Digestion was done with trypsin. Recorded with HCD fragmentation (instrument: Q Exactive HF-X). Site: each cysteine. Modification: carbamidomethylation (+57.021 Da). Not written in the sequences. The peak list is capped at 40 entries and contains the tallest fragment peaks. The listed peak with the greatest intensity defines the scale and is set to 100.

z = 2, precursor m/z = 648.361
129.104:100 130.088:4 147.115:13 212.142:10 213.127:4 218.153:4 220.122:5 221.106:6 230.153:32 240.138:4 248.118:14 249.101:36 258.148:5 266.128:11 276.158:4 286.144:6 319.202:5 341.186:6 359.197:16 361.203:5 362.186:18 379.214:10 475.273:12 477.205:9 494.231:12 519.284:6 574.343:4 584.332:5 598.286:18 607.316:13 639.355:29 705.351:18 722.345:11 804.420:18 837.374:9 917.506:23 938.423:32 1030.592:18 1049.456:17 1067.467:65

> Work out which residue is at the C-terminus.
Lysine, written K.

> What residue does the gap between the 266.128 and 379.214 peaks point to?
The match is leucine or isoleucine (L/I): gap 113.086, residue mass 113.084.

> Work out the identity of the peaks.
{"y1": 147.115, "y2": 218.153, "y3": 319.202, "y5": 519.284, "y7": 705.351, "y8": 804.420, "y9": 917.506, "y10": 1030.592, "y11^2": 584.332, "b2": 266.128, "b3": 379.214, "y1-H2O": 129.104, "y1-NH3": 130.088, "b2-H2O": 248.118, "b2-NH3": 249.101, "b3-H2O": 361.203, "b3-NH3": 362.186, "b4-NH3": 475.273, "b5-NH3": 574.343, "parent-H2O^2": 639.355, "internal VAD": 286.144}

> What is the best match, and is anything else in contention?
QHILVADEATAK
Estimated probability: 99%
Alternative assignments: none in contention

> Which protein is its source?
Foldase protein PrsA (prsA, A0AAW9K647, Carnobacterium maltaromaticum), residues 142 to 153.

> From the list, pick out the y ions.
y1, y2, y3, y5, y7, y8, y9, y10 and y11.

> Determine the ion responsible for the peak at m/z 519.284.
The peak at m/z 519.284 is the ion y5, which here means the last 5 residues (EATAK), charge 1+.